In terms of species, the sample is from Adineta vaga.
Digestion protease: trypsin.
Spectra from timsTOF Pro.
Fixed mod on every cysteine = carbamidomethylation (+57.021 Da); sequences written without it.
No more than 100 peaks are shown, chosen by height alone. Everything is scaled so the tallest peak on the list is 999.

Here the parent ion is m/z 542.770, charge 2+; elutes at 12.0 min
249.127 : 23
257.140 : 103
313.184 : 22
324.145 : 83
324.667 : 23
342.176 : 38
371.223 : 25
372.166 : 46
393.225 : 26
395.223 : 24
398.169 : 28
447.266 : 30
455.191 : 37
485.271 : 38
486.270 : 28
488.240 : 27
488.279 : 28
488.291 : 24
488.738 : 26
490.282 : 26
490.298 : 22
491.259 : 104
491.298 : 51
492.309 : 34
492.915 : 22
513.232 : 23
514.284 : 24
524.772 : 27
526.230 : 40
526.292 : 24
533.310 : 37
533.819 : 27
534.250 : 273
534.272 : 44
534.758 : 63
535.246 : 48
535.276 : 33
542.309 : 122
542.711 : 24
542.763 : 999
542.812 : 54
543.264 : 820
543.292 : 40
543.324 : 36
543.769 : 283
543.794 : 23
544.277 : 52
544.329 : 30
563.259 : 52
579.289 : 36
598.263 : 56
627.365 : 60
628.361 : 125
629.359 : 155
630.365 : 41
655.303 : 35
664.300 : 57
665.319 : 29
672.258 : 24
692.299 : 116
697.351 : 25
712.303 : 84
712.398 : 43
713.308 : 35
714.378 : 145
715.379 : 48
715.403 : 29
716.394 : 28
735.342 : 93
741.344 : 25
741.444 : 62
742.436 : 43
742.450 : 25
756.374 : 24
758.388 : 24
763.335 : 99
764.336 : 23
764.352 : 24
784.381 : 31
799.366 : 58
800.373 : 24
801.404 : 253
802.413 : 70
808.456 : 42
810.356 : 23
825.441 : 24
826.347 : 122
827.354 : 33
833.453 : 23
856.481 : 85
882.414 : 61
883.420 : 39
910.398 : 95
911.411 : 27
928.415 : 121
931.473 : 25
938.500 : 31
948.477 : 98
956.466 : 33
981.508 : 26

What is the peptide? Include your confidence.
REGYGEAFR
Est. probability: 90%

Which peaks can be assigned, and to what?
393.225 y(3), 534.250 prec-NH3++, 542.763 prec++, 543.264 prec++ isotope, 543.769 prec++ 2nd isotope, 563.259 b(5), 579.289 y(5), 664.300 a(6), 692.299 b(6), 735.342 a(7), 763.335 b(7), 764.336 b(7) isotope, 799.366 y(7), 800.373 y(7) isotope, 882.414 a(8), 883.420 a(8) isotope, 910.398 b(8), 928.415 y(8)

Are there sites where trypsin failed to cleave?
1, located after R1.

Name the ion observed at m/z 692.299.
m/z 692.299: b(6), the first 6 residues (REGYGE), charge 1+.